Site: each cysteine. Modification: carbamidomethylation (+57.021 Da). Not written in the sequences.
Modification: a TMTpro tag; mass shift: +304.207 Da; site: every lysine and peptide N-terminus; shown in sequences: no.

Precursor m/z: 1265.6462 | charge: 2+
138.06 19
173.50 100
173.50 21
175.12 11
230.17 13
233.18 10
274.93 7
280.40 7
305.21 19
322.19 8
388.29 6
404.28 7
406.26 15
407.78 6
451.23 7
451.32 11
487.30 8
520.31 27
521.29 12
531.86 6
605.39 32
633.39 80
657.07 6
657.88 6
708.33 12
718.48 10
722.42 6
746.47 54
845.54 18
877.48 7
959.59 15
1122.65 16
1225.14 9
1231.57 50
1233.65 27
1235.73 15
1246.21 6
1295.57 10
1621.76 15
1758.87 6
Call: TNLIVNYLPQNM(+15.99)TQEEFR (confident)
PTMs: oxidation on M12
Chemical formula: C105[13C]7H177N27[15N]2O35S
Calculated monoisotopic mass: 2529.2858 Da
Precursor mass error: -3.1 ppm
Share of listed intensity explained: 61%
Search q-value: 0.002
Ions assigned:
y1+	175.12
tag ion	305.21
y2+	322.19
b1+	406.26
y3+	451.23
b2+	520.31
a3+	605.39
b3+	633.39
y5+	708.33
a4+	718.48
b4+	746.47
b5+	845.54
b6+	959.59
b7+	1122.65
y10-CH4SO+	1231.57
parent-CH4SO++	1233.65
b8+	1235.73
y10+	1295.57
y13-CH4SO+	1621.76

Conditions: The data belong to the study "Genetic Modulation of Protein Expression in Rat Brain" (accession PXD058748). Derived from Rattus norvegicus. Recorded for this sample: material: whole brain. The peptides come from proteins digested with trypsin. Mass spectrometer: Orbitrap Fusion. Fragmentation method: HCD.